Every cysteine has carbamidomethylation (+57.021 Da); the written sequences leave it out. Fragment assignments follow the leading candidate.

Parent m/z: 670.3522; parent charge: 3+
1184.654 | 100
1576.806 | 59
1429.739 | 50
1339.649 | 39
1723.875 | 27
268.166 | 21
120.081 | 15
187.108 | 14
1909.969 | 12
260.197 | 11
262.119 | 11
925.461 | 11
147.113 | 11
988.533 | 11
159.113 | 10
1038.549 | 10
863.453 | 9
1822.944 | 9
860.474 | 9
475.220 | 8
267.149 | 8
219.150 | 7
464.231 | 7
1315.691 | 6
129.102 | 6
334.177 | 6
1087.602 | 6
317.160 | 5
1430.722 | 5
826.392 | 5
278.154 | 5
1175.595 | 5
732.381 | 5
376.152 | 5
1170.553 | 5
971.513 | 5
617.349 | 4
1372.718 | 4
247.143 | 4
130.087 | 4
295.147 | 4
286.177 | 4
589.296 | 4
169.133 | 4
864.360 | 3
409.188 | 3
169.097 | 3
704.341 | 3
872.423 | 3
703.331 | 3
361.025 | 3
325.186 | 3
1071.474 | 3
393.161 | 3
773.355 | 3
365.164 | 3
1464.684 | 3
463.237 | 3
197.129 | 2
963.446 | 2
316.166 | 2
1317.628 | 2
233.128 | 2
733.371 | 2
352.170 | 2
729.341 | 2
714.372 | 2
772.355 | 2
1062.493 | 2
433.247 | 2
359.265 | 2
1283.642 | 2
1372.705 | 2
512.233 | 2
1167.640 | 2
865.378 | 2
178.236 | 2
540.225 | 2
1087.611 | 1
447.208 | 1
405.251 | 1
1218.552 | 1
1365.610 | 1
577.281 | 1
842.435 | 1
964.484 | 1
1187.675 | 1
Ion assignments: imm(F) 120.081; y(1)-H2O 129.102; y(1)-NH3 130.087; y(1) 147.113; a(2) 159.113; b(2)-H2O 169.097; PV-CO internal 169.133; b(2) 187.108; PV internal 197.129; VF-CO internal 219.150; VF internal 247.143; y(2) 260.197; FGG internal 262.119; FF-CO internal 267.149; b(3)-H2O 268.166; b(3) 286.177; FF internal 295.147; SVF-H2O internal 316.166; PVQ internal 325.186; SVF internal 334.177; y(3) 359.265; FGGM internal 393.161; a(4) 405.251; FFGG internal 409.188; b(4) 433.247; y(5) 617.349; y(6)-H2O 714.372; y(6) 732.381; y(7) 860.474; y(8)-NH3 971.513; y(8) 988.533; y(9) 1087.602; y(10) 1184.654; y(11) 1315.691; y(12) 1372.718; y(13) 1429.739; y(14) 1576.806; y(15) 1723.875; y(16) 1822.944; y(17) 1909.969
Match: VSVFFGGMPVQKDEEVLK (firm)
Molecular formula: C92H145N21O27S; Matched intensity: 71%; Bond coverage: 16 of 17; Source protein: RNA helicase (LOC118274820, A0A2H1VKS8); Position in protein: 143-160; Protein's organism: Spodoptera frugiperda

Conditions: The study covers Spodoptera frugiperda and Trichoplusia ni. Sample details: strain: High Five; material: cells; extract: tryptic peptides, high pH reversed-phase prefractionated; method: MaxQuant Andromeda peak list, HCD FTMS. Proteolytic enzyme: trypsin. Processing: isotope clusters collapsed and converted to charge 1; other peaks left as measured.